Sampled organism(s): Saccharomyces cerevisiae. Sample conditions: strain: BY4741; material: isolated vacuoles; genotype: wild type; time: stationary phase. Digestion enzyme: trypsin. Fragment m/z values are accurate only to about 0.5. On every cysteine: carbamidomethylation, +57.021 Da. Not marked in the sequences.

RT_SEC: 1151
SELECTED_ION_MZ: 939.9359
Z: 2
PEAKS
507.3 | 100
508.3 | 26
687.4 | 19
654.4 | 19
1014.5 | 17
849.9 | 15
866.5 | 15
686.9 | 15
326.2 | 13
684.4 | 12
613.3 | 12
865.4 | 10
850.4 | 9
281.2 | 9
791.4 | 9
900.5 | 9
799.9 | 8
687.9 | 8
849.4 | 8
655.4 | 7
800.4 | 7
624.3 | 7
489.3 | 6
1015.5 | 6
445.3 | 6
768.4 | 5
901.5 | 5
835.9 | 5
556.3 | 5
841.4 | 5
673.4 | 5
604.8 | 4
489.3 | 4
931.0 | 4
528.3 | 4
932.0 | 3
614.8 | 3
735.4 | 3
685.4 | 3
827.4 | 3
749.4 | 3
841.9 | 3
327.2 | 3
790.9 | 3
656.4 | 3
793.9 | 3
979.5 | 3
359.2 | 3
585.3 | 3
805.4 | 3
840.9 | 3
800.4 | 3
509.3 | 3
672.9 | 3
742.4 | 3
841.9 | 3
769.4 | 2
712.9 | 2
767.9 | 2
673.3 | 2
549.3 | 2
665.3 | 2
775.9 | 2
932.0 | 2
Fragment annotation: nothing assigned
Matches: no reliable match